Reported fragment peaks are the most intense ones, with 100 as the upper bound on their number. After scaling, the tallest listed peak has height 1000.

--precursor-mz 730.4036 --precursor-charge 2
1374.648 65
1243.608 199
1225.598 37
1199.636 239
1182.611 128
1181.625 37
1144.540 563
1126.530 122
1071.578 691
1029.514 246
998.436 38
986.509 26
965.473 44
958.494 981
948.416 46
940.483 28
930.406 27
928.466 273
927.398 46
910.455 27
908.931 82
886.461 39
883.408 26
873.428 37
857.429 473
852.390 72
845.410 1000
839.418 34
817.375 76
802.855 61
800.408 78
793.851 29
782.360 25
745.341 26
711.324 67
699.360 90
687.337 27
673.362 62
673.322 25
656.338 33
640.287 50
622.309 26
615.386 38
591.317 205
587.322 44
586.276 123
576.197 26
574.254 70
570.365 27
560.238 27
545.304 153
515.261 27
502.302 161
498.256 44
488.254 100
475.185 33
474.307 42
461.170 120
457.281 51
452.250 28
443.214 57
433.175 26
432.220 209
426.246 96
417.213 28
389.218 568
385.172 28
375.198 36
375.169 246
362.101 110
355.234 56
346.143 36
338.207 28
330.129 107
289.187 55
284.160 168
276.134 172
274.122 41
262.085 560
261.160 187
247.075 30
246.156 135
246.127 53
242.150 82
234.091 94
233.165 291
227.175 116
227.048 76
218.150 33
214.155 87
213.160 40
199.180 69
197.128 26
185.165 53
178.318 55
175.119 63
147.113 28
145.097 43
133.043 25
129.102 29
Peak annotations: y8 845.410, y9 958.494, y10 1071.578, b3 389.218, a2 233.165, y11 1199.636, y4 432.220, y11-H2O^2+ 591.317, b2 261.160, internal FQ 276.134, b4 502.302, y5 545.304, y2 246.156, y11-NH3 1182.611, internal LL 227.175, internal QL-CO 214.155, internal QL 242.150, internal LL-CO 199.180, y1 175.119, y6 673.362, internal QLL 355.234, a4 474.307, b5 615.386, y11-H2O 1181.625, y3 375.198, y6-NH3 656.338, y9-H2O 940.483
Plausible peptides:
1. LFQLLDGQLGEAR, fairly high, 90%
Precursor mass error: +6.6 ppm; Share of listed intensity explained: 49%; Cleavages seen: 10 of 12; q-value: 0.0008
Likely interfering peptide: TC[+57.0215]ILVDDMVDTAGTLC[+57.0215]HAAK, 3+, precursor 731.01. Ions: y1 147.113, y2 218.150, b2 262.085, y3 289.187, b3 375.169, y4 426.246, b4 488.254, y5 586.276, b5 587.322, y6 699.360, y7 800.408, b7 817.375, y8 857.429, y9 928.466, b8 948.416, y10 1029.514, y11 1144.540, y12 1243.608, y13 1374.648

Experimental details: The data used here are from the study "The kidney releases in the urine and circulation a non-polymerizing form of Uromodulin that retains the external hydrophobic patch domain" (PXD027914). Sample conditions: organism: Homo sapiens; method: Orbitrap Fusion Lumos, trypsin digest, EThcD. Protease: trypsin. Precursor fragmentation: HCD.